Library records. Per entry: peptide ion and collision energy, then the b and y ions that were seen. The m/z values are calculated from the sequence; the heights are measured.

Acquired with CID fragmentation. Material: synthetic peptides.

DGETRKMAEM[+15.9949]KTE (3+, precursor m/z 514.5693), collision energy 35
148.060 6 (y1)
173.056 7 (b2)
189.105 1 (y3^2)
249.108 21 (y2)
280.127 1 (b5^2)
302.098 8 (b3)
327.144 1 (y5^2)
344.175 3 (b6^2)
362.663 6 (y6^2)
377.203 9 (y3)
403.146 2 (b4)
409.695 32 (b7^2)
428.183 10 (y7^2)
445.213 48 (b8^2)
492.230 43 (y8^2)
509.735 2 (b9^2)
524.238 14 (y4)
559.247 9 (b5)
570.281 6 (y9^2)
583.252 9 (b10^2)
620.805 68 (y10^2)
647.300 100 (b11^2)
653.281 19 (y5)
685.326 27 (y11^2)
687.342 25 (b6)
697.824 38 (b12^2)
713.837 7 (y12^2)
724.318 26 (y6)
818.383 6 (b7)
855.359 6 (y7)
889.420 3 (b8)
983.454 1 (y8)
1018.462 2 (b9)
1165.498 1 (b10)

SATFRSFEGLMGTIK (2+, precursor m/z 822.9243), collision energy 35
260.124 5 (b3)
260.197 5 (y2)
360.210 2 (y7^2)
361.245 5 (y3)
399.201 2 (b7^2)
407.193 4 (b4)
418.266 12 (y4)
492.233 5 (b9^2)
498.265 4 (y9^2)
548.775 8 (b10^2)
549.307 20 (y5)
563.294 16 (b5)
614.295 6 (b11^2)
650.326 8 (b6)
662.391 19 (y6)
693.330 28 (b13^2)
693.366 28 (y12^2)
719.412 32 (y7)
743.890 10 (y13^2)
749.872 100 (b14^2)
779.408 86 (y14^2)
797.394 14 (b7)
848.455 7 (y8)
926.437 33 (b8)
983.458 11 (b9)
995.523 7 (y9)
1082.555 13 (y10)
1096.542 44 (b10)
1227.583 34 (b11)
1238.656 3 (y11)
1284.604 10 (b12)
1385.652 22 (b13)
1385.725 22 (y12)
1486.772 1 (y13)
1498.736 23 (b14)
1557.809 1 (y14)

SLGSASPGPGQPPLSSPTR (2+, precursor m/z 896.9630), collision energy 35
276.167 1 (y2)
345.177 1 (b4)
373.219 4 (y3)
416.214 1 (b5)
460.251 6 (y4)
503.246 4 (b6)
520.280 1 (y10^2)
547.283 8 (y5)
568.807 2 (y11^2)
597.317 2 (y12^2)
600.299 1 (b7)
645.844 60 (y13^2)
657.320 3 (b8)
660.367 1 (y6)
689.360 19 (y14^2)
724.878 2 (y15^2)
754.373 1 (b9)
757.420 3 (y7)
768.394 2 (y16^2)
796.905 11 (y17^2)
811.394 3 (b10)
853.447 1 (y18^2)
854.473 100 (y8)
939.453 40 (b11)
982.532 4 (y9)
1036.506 1 (b12)
1039.553 1 (y10)
1133.559 1 (b13)
1136.606 13 (y11)
1193.627 6 (y12)
1246.643 4 (b14)
1290.680 61 (y13)
1333.675 4 (b15)
1377.712 8 (y14)
1420.707 4 (b16)
1448.749 1 (y15)
1535.781 1 (y16)
1592.803 1 (y17)
1618.807 1 (b18)